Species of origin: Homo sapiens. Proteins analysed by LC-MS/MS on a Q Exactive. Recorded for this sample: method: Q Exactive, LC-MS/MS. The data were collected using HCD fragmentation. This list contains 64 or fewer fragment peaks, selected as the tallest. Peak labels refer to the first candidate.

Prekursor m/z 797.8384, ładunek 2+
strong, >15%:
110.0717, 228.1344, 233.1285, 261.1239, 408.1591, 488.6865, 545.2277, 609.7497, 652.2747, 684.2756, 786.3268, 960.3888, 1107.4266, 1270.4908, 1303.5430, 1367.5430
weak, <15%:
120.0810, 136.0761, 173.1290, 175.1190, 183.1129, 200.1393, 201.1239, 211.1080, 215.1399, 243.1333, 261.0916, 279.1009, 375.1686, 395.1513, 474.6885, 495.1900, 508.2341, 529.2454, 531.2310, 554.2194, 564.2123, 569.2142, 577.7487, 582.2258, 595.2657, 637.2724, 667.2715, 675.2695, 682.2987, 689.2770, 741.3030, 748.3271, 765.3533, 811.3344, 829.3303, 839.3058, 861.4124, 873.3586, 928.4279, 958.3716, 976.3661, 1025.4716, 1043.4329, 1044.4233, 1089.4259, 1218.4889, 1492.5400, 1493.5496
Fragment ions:
m/z 279.1009: y2
m/z 529.2454: y4
m/z 689.2770: y5
m/z 786.3268: y6
m/z 873.3586: y7
m/z 960.3888: y8
m/z 1107.4266: y9
m/z 554.2194: y9++
m/z 1270.4908: y10
m/z 1367.5430: y11
m/z 684.2756: y11++
m/z 741.3030: y12++
m/z 228.1344: b2
m/z 261.0916: y2-H2O
m/z 1043.4329: y9-CH4SO
m/z 1089.4259: y9-H2O
m/z 1303.5430: y11-CH4SO
m/z 652.2747: y11-CH4SO++
m/z 675.2695: y11-H2O++
m/z 211.1080: b2-NH3
m/z 200.1393: a2
m/z 215.1399: int(IE-CO)
m/z 233.1285: int(PY-CO)
m/z 243.1333: int(IE)
m/z 261.1239: int(PY)
m/z 375.1686: int(NPY)
m/z 395.1513: int(PC[Carbamidomethyl]H)
m/z 408.1591: int(PYM[Oxidation])
m/z 495.1900: int(PYM[Oxidation]S)
m/z 508.2341: int(PC[Carbamidomethyl]HI)
m/z 582.2258: int(PYM[Oxidation]SS)
m/z 637.2724: int(PC[Carbamidomethyl]HIE)
m/z 110.0717: H immonium
m/z 136.0761: Y immonium
Peptide: INPYM[Oxidation]SSPC[Carbamidomethyl]HIEM
Estimated probability: 0.99
Monoisotopic mass: 1593.6626 Da
Protein match: Large ribosomal subunit protein uL22 (RPL17, P18621)